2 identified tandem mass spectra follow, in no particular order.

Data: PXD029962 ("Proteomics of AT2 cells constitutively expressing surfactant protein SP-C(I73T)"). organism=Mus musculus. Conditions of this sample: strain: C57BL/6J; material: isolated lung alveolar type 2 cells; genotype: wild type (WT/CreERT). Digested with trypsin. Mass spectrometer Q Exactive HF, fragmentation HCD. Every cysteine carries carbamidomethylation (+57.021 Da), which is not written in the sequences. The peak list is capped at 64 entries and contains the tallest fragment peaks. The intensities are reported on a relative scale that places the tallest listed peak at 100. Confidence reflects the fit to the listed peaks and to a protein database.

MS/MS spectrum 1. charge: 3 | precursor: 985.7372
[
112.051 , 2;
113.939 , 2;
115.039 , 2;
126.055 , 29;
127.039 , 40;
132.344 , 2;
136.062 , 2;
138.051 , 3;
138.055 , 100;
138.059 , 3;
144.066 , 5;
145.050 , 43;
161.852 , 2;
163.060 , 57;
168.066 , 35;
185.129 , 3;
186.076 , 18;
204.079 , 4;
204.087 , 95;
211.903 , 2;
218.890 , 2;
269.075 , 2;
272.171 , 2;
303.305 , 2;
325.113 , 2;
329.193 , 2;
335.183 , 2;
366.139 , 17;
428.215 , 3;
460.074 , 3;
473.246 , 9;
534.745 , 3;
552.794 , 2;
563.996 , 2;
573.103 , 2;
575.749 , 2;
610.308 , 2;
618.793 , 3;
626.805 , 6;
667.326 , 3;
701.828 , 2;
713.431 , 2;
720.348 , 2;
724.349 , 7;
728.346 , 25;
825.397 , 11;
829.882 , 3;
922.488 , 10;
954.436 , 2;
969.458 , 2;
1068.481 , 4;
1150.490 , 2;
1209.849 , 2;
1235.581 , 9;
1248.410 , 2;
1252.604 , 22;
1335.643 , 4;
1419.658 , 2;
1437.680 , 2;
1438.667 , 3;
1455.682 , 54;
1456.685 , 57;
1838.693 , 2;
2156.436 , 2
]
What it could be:
1. IAN(+1702.58)ETGGHGSGPR - probable, 90%
Observed mass: 2954.190 Da
Peaks accounted for:
138.055 → ox HexNAc fragment
204.087 → ox HexNAc
1456.685 → Y1+i
1455.682 → Y1
168.066 → ox HexNAc-2H2O
728.346 → Y1^2
1252.604 → Y0
186.076 → ox HexNAc-H2O
366.139 → ox HexHexNAc
825.397 → y9
473.246 → y5
724.349 → y8
626.805 → Y0^2
144.066 → ox HexNAc fragment
1068.481 → y11
829.882 → Y2^2
667.326 → y7
534.745 → y11^2
428.215 → b4
185.129 → b2
954.436 → y10
272.171 → y2
610.308 → y6
329.193 → y3

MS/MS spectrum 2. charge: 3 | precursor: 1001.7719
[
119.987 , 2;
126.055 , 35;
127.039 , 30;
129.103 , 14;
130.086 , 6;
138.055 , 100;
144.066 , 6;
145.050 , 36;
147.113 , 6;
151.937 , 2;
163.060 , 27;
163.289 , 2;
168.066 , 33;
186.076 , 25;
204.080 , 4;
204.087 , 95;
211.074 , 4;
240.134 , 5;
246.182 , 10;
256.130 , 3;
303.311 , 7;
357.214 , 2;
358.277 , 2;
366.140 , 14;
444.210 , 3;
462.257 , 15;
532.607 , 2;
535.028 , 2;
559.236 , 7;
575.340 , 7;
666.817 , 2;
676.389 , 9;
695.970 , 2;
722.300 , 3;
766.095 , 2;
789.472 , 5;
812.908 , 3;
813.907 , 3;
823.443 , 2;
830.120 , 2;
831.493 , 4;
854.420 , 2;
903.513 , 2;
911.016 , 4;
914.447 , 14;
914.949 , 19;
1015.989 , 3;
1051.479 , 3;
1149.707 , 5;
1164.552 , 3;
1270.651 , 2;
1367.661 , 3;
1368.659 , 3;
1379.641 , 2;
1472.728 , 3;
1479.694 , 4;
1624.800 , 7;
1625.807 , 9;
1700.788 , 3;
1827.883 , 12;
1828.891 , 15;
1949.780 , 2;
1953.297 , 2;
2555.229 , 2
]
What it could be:
1. KEADDYN(+1378.48)LTISEVK - probable, 90%
Observed mass: 3002.294 Da
Peaks accounted for:
138.055 → ox HexNAc fragment
204.087 → ox HexNAc
168.066 → ox HexNAc-2H2O
186.076 → ox HexNAc-H2O
914.949 → Y1^2+i
462.257 → y4
1828.891 → Y1+i
914.447 → Y1^2
129.103 → y1-H2O
366.140 → ox HexHexNAc
1827.883 → Y1
246.182 → y2
1625.807 → Y0+i
676.389 → y6
575.340 → y5
1624.800 → Y0
559.236 → b5
144.066 → ox HexNAc fragment
147.113 → y1
130.086 → y1-NH3
240.134 → b2-H2O
789.472 → y7
1479.694 → y13-NH3
444.210 → b4
1368.659 → y12+i
1015.989 → Y2^2
722.300 → b6
812.908 → Y0^2
1367.661 → y12
1379.641 → b12
903.513 → y8
357.214 → y3-H2O